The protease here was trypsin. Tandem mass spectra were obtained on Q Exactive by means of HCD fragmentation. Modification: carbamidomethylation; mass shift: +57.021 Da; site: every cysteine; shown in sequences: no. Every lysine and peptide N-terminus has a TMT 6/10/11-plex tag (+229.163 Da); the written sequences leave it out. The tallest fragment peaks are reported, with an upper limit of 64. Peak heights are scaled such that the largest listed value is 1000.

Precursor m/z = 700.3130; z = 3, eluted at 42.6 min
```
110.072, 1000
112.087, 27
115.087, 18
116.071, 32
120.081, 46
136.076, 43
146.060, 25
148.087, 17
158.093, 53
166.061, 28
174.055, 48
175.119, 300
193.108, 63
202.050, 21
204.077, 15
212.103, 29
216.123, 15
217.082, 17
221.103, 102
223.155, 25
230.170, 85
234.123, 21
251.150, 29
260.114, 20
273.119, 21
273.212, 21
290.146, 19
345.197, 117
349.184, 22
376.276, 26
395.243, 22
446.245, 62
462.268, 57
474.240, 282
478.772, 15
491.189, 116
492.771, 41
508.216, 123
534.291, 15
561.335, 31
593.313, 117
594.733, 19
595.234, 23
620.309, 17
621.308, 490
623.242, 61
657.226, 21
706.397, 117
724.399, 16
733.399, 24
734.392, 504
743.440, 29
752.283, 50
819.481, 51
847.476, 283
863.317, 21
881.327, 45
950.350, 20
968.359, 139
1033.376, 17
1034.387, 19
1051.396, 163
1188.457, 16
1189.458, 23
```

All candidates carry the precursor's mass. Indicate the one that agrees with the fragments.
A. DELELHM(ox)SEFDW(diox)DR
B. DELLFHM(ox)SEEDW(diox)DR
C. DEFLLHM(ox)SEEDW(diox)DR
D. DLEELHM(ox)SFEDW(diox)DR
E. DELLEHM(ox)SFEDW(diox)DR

Answer: C (DEFLLHM(ox)SEEDW(diox)DR). Counting the matched b and y ions gives 6 for A, 11 for B, 13 for C, 6 for D and 7 for E.

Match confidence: very likely, 90%
Peak labels:
ion	m/z
imm. H	110.072
b4	734.392
b3	621.308
y1	175.119
b5	847.476
b2	474.240
y8-CH4SO	1051.396
y7	968.359
y3	508.216
a3	593.313
b1	345.197
a4	706.397
y3-NH3	491.189
cleaved tag	230.170
a2	446.245
y4	623.242
y1-NH3	158.093
a5	819.481
y5	752.283
imm. F	120.081
y6	881.327
b6²⁺	492.771
LH internal	251.150
imm. R-NH3	112.087
LH-CO internal	223.155
y9-CH4SO iso1	1189.458
y6-H2O	863.317
y2-NH3	273.119
y7-H2O	950.350
y2	290.146
SE internal	217.082
y9-CH4SO	1188.457